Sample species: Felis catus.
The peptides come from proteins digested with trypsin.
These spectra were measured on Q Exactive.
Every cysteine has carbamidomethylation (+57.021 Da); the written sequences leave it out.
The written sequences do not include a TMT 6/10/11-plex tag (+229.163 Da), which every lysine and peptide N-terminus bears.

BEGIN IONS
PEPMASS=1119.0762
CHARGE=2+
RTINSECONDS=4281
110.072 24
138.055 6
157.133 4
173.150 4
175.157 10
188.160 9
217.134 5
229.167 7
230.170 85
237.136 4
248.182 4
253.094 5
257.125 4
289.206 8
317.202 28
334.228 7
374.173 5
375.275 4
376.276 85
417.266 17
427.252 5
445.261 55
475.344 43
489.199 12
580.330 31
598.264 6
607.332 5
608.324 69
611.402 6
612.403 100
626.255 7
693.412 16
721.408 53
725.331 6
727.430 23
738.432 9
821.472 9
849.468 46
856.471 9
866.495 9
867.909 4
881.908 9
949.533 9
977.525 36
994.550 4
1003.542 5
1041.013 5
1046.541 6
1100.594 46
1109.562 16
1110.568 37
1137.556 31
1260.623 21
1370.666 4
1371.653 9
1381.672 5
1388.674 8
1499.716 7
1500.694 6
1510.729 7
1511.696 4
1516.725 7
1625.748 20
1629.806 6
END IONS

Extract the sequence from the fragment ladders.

The precursor sits at m/z 1119.0762 with charge 2+, so the neutral mass is 2236.138 Da.

y series, read from the C-terminus, beginning at water plus a proton (19.018):
y1 376.276: +357.258 = K(+229.16)
y2 475.344: +99.068 = V
y3 612.403: +137.059 = H
y4 727.430: +115.027 = D
y5 856.471: +129.041 = E
y6 1003.542: +147.071 = F
y7 1100.594: +97.052 = P
y8 1260.623: +160.029 = C(+57.02)
y9 1388.674: +128.051 = Q
Delta (MH+ - last y): 848.47 = a gap, not read here

The b ladder begins at 1.007 (a proton) and is read from the N-terminus:
b1 317.202: +316.195 = S with the terminal +229.16
b2 445.261: +128.059 = Q
b3 608.324: +163.063 = Y
b4 721.408: +113.084 = L/I
b5 849.468: +128.060 = Q
b6 977.525: +128.057 = Q
b7 1137.556: +160.031 = C(+57.02)
b9 1381.672: +244.116 = a gap consistent with F + P, or L/I + M
b10 1510.729: +129.057 = E
b11 1625.748: +115.019 = D
MH+ minus water minus the last b ion: 593.39 = a gap, not read here

Match = SQYLQQCPFEDHVK, mass (calc.) = 2236.135 Da. Caveat: nothing in these steps tells L from I.

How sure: 0.99
Marked peaks: 612.403 -> y3+ | 376.276 -> y1+ | 230.170 -> cleaved tag | 608.324 -> b3+ | 445.261 -> b2+ | 721.408 -> b4+ | 1100.594 -> y7+ | 849.468 -> b5+ | 475.344 -> y2+ | 1110.568 -> p-NH3++ | 977.525 -> b6+ | 580.330 -> a3+ | 1137.556 -> b7+ | 317.202 -> b1+ | 110.072 -> H immonium | 727.430 -> y4+ | 1260.623 -> y8+ | 1625.748 -> b11+ | 417.266 -> a2+ | 1109.562 -> a7+ | 693.412 -> a4+ | 489.199 -> int(PFED) | 949.533 -> a6+ | 1371.653 -> y9-NH3+ | 856.471 -> y5+ | 821.472 -> a5+ | 881.908 -> b12++ | 289.206 -> a1+ | 1388.674 -> y9+ | 1499.716 -> y10-NH3+ | 1510.729 -> b10+ | 626.255 -> int(PFEDH) | 725.331 -> int(PFEDHV) | 1003.542 -> y6+ | 427.252 -> b2-H2O+ | 1381.672 -> b9+ | 374.173 -> int(PFE) | 253.094 -> int(DH) | 237.136 -> int(HV) | 257.125 -> int(QQ) | 1370.666 -> y9-H2O+